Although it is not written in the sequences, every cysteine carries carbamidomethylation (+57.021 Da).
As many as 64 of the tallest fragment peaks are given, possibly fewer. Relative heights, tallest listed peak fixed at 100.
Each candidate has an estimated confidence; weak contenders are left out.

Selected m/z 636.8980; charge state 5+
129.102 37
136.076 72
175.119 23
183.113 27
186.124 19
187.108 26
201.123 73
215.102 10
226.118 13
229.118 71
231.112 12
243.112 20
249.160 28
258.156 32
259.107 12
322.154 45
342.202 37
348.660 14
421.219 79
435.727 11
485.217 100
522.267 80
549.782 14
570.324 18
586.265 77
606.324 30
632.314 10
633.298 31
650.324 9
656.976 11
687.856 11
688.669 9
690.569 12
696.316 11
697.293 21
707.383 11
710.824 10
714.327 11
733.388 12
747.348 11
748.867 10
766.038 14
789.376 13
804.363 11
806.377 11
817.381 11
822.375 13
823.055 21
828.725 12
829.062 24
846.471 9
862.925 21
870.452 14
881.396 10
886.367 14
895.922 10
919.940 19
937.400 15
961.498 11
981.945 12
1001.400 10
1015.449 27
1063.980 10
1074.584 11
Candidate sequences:
1. LDLYGKVDGLHYFSDNKDVDGDQTYM(ox)R, probability 99%
Formula: C139H206N36O48S | Theoretical neutral mass: 3179.4506 Da | Backbone bonds with an ion: 13 of 26 | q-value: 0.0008 | Source protein: Outer membrane porin C (ompC, P06996) | Precursor neutral mass: 3179.454 Da | Stretches of unproven order: L1-D2, Y4-G9, F13-V19, G21-D22
Fragment annotation:
ion	m/z
y1+	175.119
y2+	322.154
y3+	485.217
y3++	243.112
y4+	586.265
y5+	714.327
y7+	886.367
y8+	1001.400
b2+	229.118
b3+	342.202
b9+	961.498
b10+	1074.584
b11++	606.324
b12++	687.856
b22+++	823.055
y2-CH4SO+	258.156
y3-CH4SO+	421.219
y4-CH4SO+	522.267
y5-CH4SO+	650.324
y5-H2O+	696.316
y5-NH3+	697.293
y5-H2O++	348.660
y7-CH4SO+	822.375
y8-CH4SO+	937.400
a2+	201.123
p-H2O^5	633.298
GK internal	186.124
VD-CO internal	187.108
VD internal	215.102
immonium Y	136.076

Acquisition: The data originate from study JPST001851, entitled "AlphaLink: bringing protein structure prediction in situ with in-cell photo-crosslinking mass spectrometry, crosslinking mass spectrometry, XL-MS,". Sample: Escherichia coli. Escherichia coli K12 cells were grown with the photo-reactive amino acid photo-leucine and UV crosslinked in vivo; the membrane fraction was digested and crosslinked peptides enriched by strong cation exchange and size-exclusion chromatography. The crosslinks serve as distance restraints for AlphaLink, a modified AlphaFold2 that integrates experimental contacts into structure prediction. Sample details: run type: fraction series; strain: K12; material: cells; treatment: photo-leucine labelling and in-cell UV crosslinking; dose: 0.75 mM photo-leucine; time: 22 h growth; medium: M9 minimal medium with 0.2% glucose; extract: membrane fraction, crosslinked peptides enriched by SCX and SEC; fraction: SCX20_SEC6. Enzyme used for proteolysis: trypsin. Instrument for these spectra: Orbitrap Fusion Lumos.